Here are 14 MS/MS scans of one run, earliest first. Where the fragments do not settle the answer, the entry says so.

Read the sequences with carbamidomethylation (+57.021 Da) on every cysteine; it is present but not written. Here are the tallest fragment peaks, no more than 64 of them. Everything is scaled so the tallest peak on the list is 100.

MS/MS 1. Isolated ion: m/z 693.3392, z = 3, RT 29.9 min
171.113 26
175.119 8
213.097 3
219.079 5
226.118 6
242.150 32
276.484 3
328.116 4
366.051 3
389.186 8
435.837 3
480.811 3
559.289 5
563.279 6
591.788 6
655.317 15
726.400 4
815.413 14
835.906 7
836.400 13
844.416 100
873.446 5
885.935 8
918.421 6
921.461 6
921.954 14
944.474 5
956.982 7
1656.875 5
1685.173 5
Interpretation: not identified

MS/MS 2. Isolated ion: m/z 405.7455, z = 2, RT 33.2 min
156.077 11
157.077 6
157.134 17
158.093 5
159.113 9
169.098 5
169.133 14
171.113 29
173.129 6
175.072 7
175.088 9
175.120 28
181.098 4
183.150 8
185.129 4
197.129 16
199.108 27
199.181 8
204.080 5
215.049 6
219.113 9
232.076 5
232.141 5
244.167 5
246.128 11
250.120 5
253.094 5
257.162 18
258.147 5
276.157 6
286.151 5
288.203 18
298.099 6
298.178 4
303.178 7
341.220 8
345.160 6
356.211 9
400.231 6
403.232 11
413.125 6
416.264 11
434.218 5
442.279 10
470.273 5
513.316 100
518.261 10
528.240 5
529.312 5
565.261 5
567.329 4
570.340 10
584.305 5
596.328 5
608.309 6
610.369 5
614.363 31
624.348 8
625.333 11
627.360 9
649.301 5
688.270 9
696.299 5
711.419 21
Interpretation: VPTPIQR, probability 95%
Fragment ions:
156.077 11 none
157.077 6 none
157.134 17 none
158.093 5 y1-NH3
159.113 9 none
169.098 5 none
169.133 14 a2
171.113 29 PT-CO internal
173.129 6 none
175.072 7 none
175.088 9 none
175.120 28 y1
181.098 4 PT-H2O internal
183.150 8 none
185.129 4 none
197.129 16 b2
199.108 27 PT internal
199.181 8 none
204.080 5 none
215.049 6 none
219.113 9 none
232.076 5 none
232.141 5 none
244.167 5 none
246.128 11 none
250.120 5 none
253.094 5 none
257.162 18 y4++
258.147 5 none
276.157 6 none
286.151 5 y2-NH3
288.203 18 none
298.099 6 none
298.178 4 b3
303.178 7 y2
341.220 8 none
345.160 6 none
356.211 9 y6++
400.231 6 none
403.232 11 none
413.125 6 none
416.264 11 y3
434.218 5 none
442.279 10 none
470.273 5 none
513.316 100 y4
518.261 10 none
528.240 5 none
529.312 5 none
565.261 5 none
567.329 4 none
570.340 10 none
584.305 5 none
596.328 5 none
608.309 6 none
610.369 5 none
614.363 31 y5
624.348 8 none
625.333 11 none
627.360 9 none
649.301 5 none
688.270 9 none
696.299 5 none
711.419 21 y6

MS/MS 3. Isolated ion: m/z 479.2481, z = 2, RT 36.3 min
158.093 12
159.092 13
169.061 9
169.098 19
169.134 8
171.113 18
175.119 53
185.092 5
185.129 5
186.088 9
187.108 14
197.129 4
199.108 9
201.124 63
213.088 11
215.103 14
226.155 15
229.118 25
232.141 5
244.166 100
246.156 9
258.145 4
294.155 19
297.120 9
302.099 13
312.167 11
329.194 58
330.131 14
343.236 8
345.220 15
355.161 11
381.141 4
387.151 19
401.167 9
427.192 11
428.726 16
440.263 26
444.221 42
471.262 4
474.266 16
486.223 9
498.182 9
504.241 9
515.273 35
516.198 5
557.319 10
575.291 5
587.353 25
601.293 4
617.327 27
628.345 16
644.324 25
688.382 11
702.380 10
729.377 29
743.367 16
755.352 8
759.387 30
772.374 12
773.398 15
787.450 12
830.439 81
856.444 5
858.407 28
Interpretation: VEGDVDVPK, probability 80%
Fragment ions:
158.093 12 none
159.092 13 none
169.061 9 none
169.098 19 none
169.134 8 none
171.113 18 none
175.119 53 none
185.092 5 none
185.129 5 none
186.088 9 none
187.108 14 none
197.129 4 none
199.108 9 none
201.124 63 a2
213.088 11 none
215.103 14 none
226.155 15 y2-H2O
229.118 25 b2
232.141 5 none
244.166 100 y2
246.156 9 none
258.145 4 a3
294.155 19 none
297.120 9 none
302.099 13 EGD internal
312.167 11 none
329.194 58 none
330.131 14 DVD internal
343.236 8 y3
345.220 15 none
355.161 11 none
381.141 4 none
387.151 19 GDVD internal
401.167 9 b4
427.192 11 none
428.726 16 none
440.263 26 none
444.221 42 none
471.262 4 none
474.266 16 none
486.223 9 none
498.182 9 none
504.241 9 none
515.273 35 none
516.198 5 none
557.319 10 none
575.291 5 none
587.353 25 none
601.293 4 none
617.327 27 none
628.345 16 none
644.324 25 none
688.382 11 none
702.380 10 none
729.377 29 y7
743.367 16 none
755.352 8 none
759.387 30 none
772.374 12 none
773.398 15 none
787.450 12 none
830.439 81 none
856.444 5 none
858.407 28 none

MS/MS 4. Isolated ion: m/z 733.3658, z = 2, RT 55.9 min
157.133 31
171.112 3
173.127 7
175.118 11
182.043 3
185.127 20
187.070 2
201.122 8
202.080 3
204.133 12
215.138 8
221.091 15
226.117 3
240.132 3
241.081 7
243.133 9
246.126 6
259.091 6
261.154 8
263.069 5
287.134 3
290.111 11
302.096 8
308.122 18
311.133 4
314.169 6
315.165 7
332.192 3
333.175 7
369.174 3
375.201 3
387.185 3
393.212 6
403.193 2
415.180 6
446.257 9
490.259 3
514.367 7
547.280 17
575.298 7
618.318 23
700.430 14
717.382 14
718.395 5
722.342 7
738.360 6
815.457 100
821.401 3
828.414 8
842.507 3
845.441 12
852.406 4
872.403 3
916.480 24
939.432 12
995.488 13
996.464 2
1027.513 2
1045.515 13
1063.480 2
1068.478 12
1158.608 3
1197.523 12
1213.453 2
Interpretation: not identified

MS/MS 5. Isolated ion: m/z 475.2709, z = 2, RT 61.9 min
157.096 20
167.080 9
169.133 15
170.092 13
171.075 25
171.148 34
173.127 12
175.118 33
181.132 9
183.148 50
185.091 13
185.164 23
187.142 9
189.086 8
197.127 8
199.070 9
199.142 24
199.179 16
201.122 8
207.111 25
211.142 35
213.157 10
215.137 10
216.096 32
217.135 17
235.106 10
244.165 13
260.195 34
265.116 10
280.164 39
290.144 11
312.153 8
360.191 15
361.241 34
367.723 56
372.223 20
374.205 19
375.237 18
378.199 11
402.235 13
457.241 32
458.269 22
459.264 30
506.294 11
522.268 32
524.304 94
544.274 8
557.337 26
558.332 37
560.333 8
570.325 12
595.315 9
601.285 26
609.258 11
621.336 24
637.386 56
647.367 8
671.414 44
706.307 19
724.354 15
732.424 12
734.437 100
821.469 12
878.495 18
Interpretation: AGSPLYTIK, probability 99%
Fragment ions:
157.096 20 none
167.080 9 none
169.133 15 none
170.092 13 none
171.075 25 none
171.148 34 none
173.127 12 none
175.118 33 none
181.132 9 none
183.148 50 none
185.091 13 none
185.164 23 none
187.142 9 none
189.086 8 none
197.127 8 none
199.070 9 none
199.142 24 none
199.179 16 none
201.122 8 none
207.111 25 none
211.142 35 none
213.157 10 none
215.137 10 none
216.096 32 b3
217.135 17 none
235.106 10 none
244.165 13 none
260.195 34 y2
265.116 10 none
280.164 39 none
290.144 11 none
312.153 8 none
360.191 15 LYT-H2O internal
361.241 34 y3
367.723 56 y6++
372.223 20 none
374.205 19 PLY internal
375.237 18 none
378.199 11 LYT internal
402.235 13 y7-H2O++
457.241 32 none
458.269 22 none
459.264 30 none
506.294 11 y4-H2O
522.268 32 none
524.304 94 y4
544.274 8 none
557.337 26 none
558.332 37 none
560.333 8 none
570.325 12 none
595.315 9 none
601.285 26 none
609.258 11 none
621.336 24 none
637.386 56 y5
647.367 8 none
671.414 44 none
706.307 19 none
724.354 15 none
732.424 12 none
734.437 100 y6
821.469 12 y7
878.495 18 y8

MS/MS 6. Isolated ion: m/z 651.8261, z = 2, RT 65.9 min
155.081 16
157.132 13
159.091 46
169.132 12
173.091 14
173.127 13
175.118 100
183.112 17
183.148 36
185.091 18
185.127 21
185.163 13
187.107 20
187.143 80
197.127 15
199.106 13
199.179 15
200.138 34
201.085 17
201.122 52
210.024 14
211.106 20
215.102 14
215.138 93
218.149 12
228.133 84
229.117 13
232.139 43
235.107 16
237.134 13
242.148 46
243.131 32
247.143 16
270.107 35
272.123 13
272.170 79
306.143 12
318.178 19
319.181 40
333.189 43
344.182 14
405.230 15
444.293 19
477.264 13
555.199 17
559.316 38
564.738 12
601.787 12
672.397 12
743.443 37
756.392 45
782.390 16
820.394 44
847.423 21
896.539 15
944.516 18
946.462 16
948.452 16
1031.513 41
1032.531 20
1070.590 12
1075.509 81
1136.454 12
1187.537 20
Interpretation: VQENCIDLVGR, probability 95%
Fragment ions:
155.081 16 none
157.132 13 none
159.091 46 none
169.132 12 none
173.091 14 none
173.127 13 none
175.118 100 y1
183.112 17 none
183.148 36 none
185.091 18 none
185.127 21 none
185.163 13 none
187.107 20 none
187.143 80 none
197.127 15 none
199.106 13 none
199.179 15 none
200.138 34 a2
201.085 17 none
201.122 52 none
210.024 14 none
211.106 20 b2-NH3
215.102 14 none
215.138 93 none
218.149 12 none
228.133 84 b2
229.117 13 none
232.139 43 y2
235.107 16 none
237.134 13 none
242.148 46 none
243.131 32 none
247.143 16 none
270.107 35 none
272.123 13 none
272.170 79 none
306.143 12 none
318.178 19 none
319.181 40 none
333.189 43 none
344.182 14 none
405.230 15 none
444.293 19 y4
477.264 13 none
555.199 17 none
559.316 38 y5
564.738 12 none
601.787 12 none
672.397 12 y6
743.443 37 none
756.392 45 none
782.390 16 none
820.394 44 none
847.423 21 none
896.539 15 none
944.516 18 none
946.462 16 y8
948.452 16 none
1031.513 41 none
1032.531 20 none
1070.590 12 none
1075.509 81 y9
1136.454 12 none
1187.537 20 none

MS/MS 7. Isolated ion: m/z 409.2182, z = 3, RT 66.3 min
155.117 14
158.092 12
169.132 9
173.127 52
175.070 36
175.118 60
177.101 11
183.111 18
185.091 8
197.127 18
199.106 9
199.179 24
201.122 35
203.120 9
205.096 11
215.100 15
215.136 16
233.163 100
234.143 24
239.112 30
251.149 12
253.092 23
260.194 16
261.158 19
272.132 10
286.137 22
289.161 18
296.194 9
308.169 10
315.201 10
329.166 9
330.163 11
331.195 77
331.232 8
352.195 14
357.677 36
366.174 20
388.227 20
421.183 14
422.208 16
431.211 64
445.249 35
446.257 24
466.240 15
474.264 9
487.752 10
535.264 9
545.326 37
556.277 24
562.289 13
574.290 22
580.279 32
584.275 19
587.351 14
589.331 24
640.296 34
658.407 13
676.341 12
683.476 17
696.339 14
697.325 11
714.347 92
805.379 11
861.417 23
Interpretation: DSIDHITIPSK, probability 30%
Fragment ions:
155.117 14 none
158.092 12 none
169.132 9 none
173.127 52 none
175.070 36 a2
175.118 60 none
177.101 11 none
183.111 18 none
185.091 8 none
197.127 18 none
199.106 9 none
199.179 24 none
201.122 35 none
203.120 9 none
205.096 11 none
215.100 15 none
215.136 16 none
233.163 100 none
234.143 24 y2
239.112 30 none
251.149 12 none
253.092 23 none
260.194 16 none
261.158 19 none
272.132 10 none
286.137 22 none
289.161 18 none
296.194 9 none
308.169 10 none
315.201 10 none
329.166 9 none
330.163 11 none
331.195 77 y3
331.232 8 none
352.195 14 none
357.677 36 none
366.174 20 none
388.227 20 none
421.183 14 none
422.208 16 none
431.211 64 none
445.249 35 none
446.257 24 none
466.240 15 none
474.264 9 none
487.752 10 b9-H2O++
535.264 9 none
545.326 37 y5
556.277 24 none
562.289 13 none
574.290 22 none
580.279 32 none
584.275 19 none
587.351 14 none
589.331 24 none
640.296 34 none
658.407 13 y6
676.341 12 none
683.476 17 none
696.339 14 none
697.325 11 none
714.347 92 none
805.379 11 none
861.417 23 none

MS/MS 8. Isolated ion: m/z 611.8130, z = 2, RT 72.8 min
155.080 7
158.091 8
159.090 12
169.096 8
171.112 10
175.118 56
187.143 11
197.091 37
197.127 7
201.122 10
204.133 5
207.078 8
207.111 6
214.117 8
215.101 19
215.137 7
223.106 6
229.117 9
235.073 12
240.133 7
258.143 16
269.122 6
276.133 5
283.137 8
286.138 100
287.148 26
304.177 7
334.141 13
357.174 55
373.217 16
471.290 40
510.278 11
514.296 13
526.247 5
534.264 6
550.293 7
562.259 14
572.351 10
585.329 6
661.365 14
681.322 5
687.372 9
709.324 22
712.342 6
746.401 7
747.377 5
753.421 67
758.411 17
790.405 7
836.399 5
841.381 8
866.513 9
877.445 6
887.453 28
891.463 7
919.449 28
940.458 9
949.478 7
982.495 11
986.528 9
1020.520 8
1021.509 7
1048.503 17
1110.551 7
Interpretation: FREEFPLER, probability 95%
Fragment ions:
155.080 7 none
158.091 8 y1-NH3
159.090 12 none
169.096 8 none
171.112 10 none
175.118 56 y1
187.143 11 none
197.091 37 none
197.127 7 none
201.122 10 none
204.133 5 none
207.078 8 none
207.111 6 none
214.117 8 none
215.101 19 none
215.137 7 none
223.106 6 none
229.117 9 none
235.073 12 none
240.133 7 none
258.143 16 none
269.122 6 none
276.133 5 none
283.137 8 none
286.138 100 none
287.148 26 b2-NH3
304.177 7 b2
334.141 13 none
357.174 55 none
373.217 16 none
471.290 40 none
510.278 11 none
514.296 13 y4
526.247 5 none
534.264 6 a4
550.293 7 none
562.259 14 b4
572.351 10 none
585.329 6 none
661.365 14 y5
681.322 5 none
687.372 9 none
709.324 22 b5
712.342 6 none
746.401 7 none
747.377 5 none
753.421 67 none
758.411 17 none
790.405 7 y6
836.399 5 none
841.381 8 none
866.513 9 none
877.445 6 none
887.453 28 none
891.463 7 none
919.449 28 none
940.458 9 none
949.478 7 none
982.495 11 none
986.528 9 none
1020.520 8 none
1021.509 7 none
1048.503 17 b8
1110.551 7 none

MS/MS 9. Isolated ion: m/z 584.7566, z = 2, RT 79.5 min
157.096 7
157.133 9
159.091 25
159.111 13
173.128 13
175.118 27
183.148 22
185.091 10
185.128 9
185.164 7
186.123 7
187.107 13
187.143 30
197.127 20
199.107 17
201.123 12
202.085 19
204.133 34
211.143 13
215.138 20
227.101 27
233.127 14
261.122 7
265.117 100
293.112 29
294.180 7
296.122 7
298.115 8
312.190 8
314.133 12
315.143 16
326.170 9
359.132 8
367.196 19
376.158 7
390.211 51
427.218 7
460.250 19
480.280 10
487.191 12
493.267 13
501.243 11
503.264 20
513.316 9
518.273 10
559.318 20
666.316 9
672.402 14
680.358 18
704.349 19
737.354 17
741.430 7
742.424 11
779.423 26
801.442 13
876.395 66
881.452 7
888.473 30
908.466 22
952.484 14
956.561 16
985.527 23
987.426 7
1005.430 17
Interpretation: YEGDWQWGK, probability 95%
Fragment ions:
157.096 7 none
157.133 9 none
159.091 25 immonium W
159.111 13 none
173.128 13 none
175.118 27 none
183.148 22 none
185.091 10 none
185.128 9 none
185.164 7 none
186.123 7 y2-H2O
187.107 13 y2-NH3
187.143 30 none
197.127 20 none
199.107 17 none
201.123 12 none
202.085 19 none
204.133 34 y2
211.143 13 none
215.138 20 none
227.101 27 none
233.127 14 none
261.122 7 none
265.117 100 a2
293.112 29 b2
294.180 7 none
296.122 7 none
298.115 8 none
312.190 8 none
314.133 12 none
315.143 16 none
326.170 9 none
359.132 8 GDW internal
367.196 19 none
376.158 7 none
390.211 51 y3
427.218 7 none
460.250 19 none
480.280 10 none
487.191 12 GDWQ internal
493.267 13 none
501.243 11 y4-NH3
503.264 20 none
513.316 9 none
518.273 10 y4
559.318 20 none
666.316 9 none
672.402 14 none
680.358 18 none
704.349 19 y5
737.354 17 none
741.430 7 none
742.424 11 none
779.423 26 none
801.442 13 none
876.395 66 y7
881.452 7 none
888.473 30 none
908.466 22 none
952.484 14 none
956.561 16 none
985.527 23 none
987.426 7 y8-H2O
1005.430 17 y8

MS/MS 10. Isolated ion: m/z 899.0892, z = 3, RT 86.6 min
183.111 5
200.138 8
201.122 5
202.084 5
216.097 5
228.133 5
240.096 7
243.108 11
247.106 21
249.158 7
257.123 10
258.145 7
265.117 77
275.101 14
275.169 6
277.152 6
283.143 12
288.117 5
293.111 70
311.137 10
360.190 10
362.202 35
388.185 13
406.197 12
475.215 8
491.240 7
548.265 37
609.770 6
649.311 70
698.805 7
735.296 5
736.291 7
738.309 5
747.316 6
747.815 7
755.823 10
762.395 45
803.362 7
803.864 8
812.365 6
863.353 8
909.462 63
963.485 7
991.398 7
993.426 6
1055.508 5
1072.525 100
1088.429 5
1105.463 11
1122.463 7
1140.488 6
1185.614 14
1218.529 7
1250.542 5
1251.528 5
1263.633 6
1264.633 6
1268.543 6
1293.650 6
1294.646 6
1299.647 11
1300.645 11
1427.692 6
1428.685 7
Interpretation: not identified

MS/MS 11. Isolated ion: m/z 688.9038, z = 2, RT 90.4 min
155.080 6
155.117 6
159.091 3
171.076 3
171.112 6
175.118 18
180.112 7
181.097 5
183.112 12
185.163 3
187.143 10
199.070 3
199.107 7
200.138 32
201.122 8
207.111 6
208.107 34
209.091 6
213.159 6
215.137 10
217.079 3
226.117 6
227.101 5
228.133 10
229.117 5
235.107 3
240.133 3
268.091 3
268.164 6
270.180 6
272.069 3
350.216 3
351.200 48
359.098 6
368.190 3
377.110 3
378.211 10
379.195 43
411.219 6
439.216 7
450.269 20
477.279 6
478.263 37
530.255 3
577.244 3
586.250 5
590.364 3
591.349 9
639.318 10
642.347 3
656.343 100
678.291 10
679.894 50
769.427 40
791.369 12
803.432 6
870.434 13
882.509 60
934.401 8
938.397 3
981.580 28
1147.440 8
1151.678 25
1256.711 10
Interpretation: QPGLVLLPAAQNR, probability 99%
Fragment ions:
155.080 6 PG internal
155.117 6 none
159.091 3 none
171.076 3 none
171.112 6 GL internal
175.118 18 y1
180.112 7 none
181.097 5 none
183.112 12 none
185.163 3 LV-CO internal
187.143 10 none
199.070 3 none
199.107 7 none
200.138 32 none
201.122 8 none
207.111 6 none
208.107 34 b2-H2O
209.091 6 b2-NH3
213.159 6 LV internal
215.137 10 none
217.079 3 none
226.117 6 b2
227.101 5 none
228.133 10 none
229.117 5 none
235.107 3 none
240.133 3 PAA internal
268.091 3 none
268.164 6 PGL internal
270.180 6 GLV internal
272.069 3 none
350.216 3 none
351.200 48 none
359.098 6 none
368.190 3 PAAQ internal
377.110 3 none
378.211 10 b4-H2O
379.195 43 b4-NH3
411.219 6 none
439.216 7 none
450.269 20 none
477.279 6 b5-H2O
478.263 37 b5-NH3
530.255 3 none
577.244 3 none
586.250 5 none
590.364 3 b6-H2O
591.349 9 b6-NH3
639.318 10 y6-NH3
642.347 3 none
656.343 100 y6
678.291 10 none
679.894 50 precursor-H2O++
769.427 40 y7
791.369 12 none
803.432 6 none
870.434 13 none
882.509 60 y8
934.401 8 none
938.397 3 none
981.580 28 y9
1147.440 8 none
1151.678 25 y11
1256.711 10 none

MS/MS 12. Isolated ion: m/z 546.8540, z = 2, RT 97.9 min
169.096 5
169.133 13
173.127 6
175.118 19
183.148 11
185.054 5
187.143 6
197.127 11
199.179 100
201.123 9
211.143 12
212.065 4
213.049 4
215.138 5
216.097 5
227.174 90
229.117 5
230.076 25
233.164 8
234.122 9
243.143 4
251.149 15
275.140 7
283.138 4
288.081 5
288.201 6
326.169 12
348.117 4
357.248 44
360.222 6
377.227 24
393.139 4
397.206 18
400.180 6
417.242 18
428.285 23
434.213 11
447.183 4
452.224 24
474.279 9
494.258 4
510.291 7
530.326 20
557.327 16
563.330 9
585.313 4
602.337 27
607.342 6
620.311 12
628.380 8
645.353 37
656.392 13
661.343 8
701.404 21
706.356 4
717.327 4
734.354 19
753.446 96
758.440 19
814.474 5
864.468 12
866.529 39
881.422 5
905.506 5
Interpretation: IILPVEAPIK, probability 95%
Fragment ions:
169.096 5 AP internal
169.133 13 PV-CO internal
173.127 6 none
175.118 19 none
183.148 11 LP-CO internal
185.054 5 none
187.143 6 none
197.127 11 PV internal
199.179 100 a2
201.123 9 VE-CO internal
211.143 12 LP internal
212.065 4 none
213.049 4 none
215.138 5 none
216.097 5 none
227.174 90 b2
229.117 5 VE internal
230.076 25 none
233.164 8 none
234.122 9 none
243.143 4 none
251.149 15 none
275.140 7 none
283.138 4 none
288.081 5 none
288.201 6 none
326.169 12 PVE internal
348.117 4 none
357.248 44 y3
360.222 6 none
377.227 24 y7++
393.139 4 none
397.206 18 PVEA internal
400.180 6 none
417.242 18 none
428.285 23 y4
434.213 11 none
447.183 4 none
452.224 24 none
474.279 9 none
494.258 4 PVEAP internal
510.291 7 none
530.326 20 none
557.327 16 y5
563.330 9 none
585.313 4 none
602.337 27 none
607.342 6 PVEAPI internal
620.311 12 none
628.380 8 none
645.353 37 none
656.392 13 y6
661.343 8 none
701.404 21 none
706.356 4 none
717.327 4 none
734.354 19 none
753.446 96 y7
758.440 19 none
814.474 5 none
864.468 12 none
866.529 39 y8
881.422 5 none
905.506 5 none

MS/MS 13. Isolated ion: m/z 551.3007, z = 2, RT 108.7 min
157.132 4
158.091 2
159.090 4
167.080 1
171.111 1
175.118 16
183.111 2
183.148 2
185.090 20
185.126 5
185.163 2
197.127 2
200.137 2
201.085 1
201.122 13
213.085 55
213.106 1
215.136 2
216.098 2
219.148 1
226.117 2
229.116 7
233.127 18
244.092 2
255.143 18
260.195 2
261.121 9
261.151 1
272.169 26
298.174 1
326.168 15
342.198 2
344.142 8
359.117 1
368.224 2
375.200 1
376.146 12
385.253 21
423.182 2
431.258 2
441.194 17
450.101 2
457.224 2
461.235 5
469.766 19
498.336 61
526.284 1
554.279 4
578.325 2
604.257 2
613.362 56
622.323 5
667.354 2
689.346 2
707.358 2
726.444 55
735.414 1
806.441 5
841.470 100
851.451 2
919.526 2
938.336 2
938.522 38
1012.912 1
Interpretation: EVM(ox)IDLIPR, probability 95%
Fragment ions:
157.132 4 none
158.091 2 y1-NH3
159.090 4 none
167.080 1 none
171.111 1 none
175.118 16 y1
183.111 2 none
183.148 2 none
185.090 20 none
185.126 5 none
185.163 2 none
197.127 2 none
200.137 2 none
201.085 1 none
201.122 13 a2
213.085 55 none
213.106 1 none
215.136 2 none
216.098 2 none
219.148 1 none
226.117 2 none
229.116 7 b2
233.127 18 none
244.092 2 none
255.143 18 y2-NH3
260.195 2 none
261.121 9 none
261.151 1 none
272.169 26 y2
298.174 1 none
326.168 15 none
342.198 2 IDL internal
344.142 8 none
359.117 1 none
368.224 2 y3-NH3
375.200 1 none
376.146 12 b3
385.253 21 y3
423.182 2 none
431.258 2 none
441.194 17 none
450.101 2 none
457.224 2 none
461.235 5 none
469.766 19 none
498.336 61 y4
526.284 1 none
554.279 4 none
578.325 2 none
604.257 2 b5
613.362 56 y5
622.323 5 none
667.354 2 none
689.346 2 none
707.358 2 none
726.444 55 y6
735.414 1 none
806.441 5 none
841.470 100 none
851.451 2 none
919.526 2 none
938.336 2 none
938.522 38 none
1012.912 1 none

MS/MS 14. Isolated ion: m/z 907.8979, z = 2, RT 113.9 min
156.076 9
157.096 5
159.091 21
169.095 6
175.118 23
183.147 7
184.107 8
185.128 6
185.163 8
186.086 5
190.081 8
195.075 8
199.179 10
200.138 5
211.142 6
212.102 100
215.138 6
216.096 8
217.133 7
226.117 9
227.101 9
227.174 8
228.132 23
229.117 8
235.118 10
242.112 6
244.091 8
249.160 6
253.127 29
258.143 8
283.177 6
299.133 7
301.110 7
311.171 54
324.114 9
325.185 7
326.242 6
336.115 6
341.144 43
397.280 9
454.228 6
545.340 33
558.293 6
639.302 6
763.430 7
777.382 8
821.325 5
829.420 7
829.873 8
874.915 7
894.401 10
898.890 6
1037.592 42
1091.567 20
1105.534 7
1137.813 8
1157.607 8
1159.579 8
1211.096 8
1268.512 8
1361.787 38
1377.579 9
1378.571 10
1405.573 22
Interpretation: no reliable match

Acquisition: The protease used was trypsin. The instrument in this experiment was Q Exactive; ions were fragmented by HCD.